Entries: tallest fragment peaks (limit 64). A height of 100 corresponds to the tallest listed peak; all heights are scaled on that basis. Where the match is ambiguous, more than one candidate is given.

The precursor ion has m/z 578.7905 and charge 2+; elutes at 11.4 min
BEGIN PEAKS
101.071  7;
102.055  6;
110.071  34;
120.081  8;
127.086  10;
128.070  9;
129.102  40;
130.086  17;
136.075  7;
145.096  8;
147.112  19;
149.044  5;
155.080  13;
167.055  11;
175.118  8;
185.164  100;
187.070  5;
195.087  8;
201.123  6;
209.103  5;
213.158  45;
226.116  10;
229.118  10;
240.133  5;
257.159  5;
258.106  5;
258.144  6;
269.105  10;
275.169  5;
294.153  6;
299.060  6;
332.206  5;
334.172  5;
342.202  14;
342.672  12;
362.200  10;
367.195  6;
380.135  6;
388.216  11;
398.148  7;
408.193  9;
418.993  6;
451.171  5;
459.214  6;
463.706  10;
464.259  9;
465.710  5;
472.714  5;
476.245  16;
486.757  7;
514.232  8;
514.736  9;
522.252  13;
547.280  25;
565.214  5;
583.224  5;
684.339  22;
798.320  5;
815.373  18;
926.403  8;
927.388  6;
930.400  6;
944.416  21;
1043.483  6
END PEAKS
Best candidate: IVEMHANSQK, 99%
PTMs: none
Monoisotopic mass: 1155.5706 Da
Share of listed intensity explained: 71%
Observed mass: 1155.566 Da
Residues whose order the peaks leave open: none
Identified fragments: 147.11 -> y1; 275.17 -> y2; 362.20 -> y3; 476.25 -> y4; 547.28 -> y5; 684.34 -> y6; 342.67 -> y6^2; 815.37 -> y7; 408.19 -> y7^2; 944.42 -> y8; 472.71 -> y8^2; 1043.48 -> y9; 522.25 -> y9^2; 213.16 -> b2; 342.20 -> b3; 129.10 -> y1-18; 130.09 -> y1-17; 257.16 -> y2-18; 258.14 -> y2-17; 459.21 -> y4-17; 926.40 -> y8-18; 927.39 -> y8-17; 463.71 -> y8-18^2; 185.16 -> a2; 201.12 -> VE-28 internal; 209.10 -> HA internal; 229.12 -> VE internal; 269.11 -> MH internal; 380.14 -> EMH-18 internal; 398.15 -> EMH internal; 101.07 -> immonium Q; 102.06 -> immonium E; 110.07 -> immonium H

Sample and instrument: The peptides result from digestion with trypsin. Note that the data were acquired on Q Exactive with HCD fragmentation.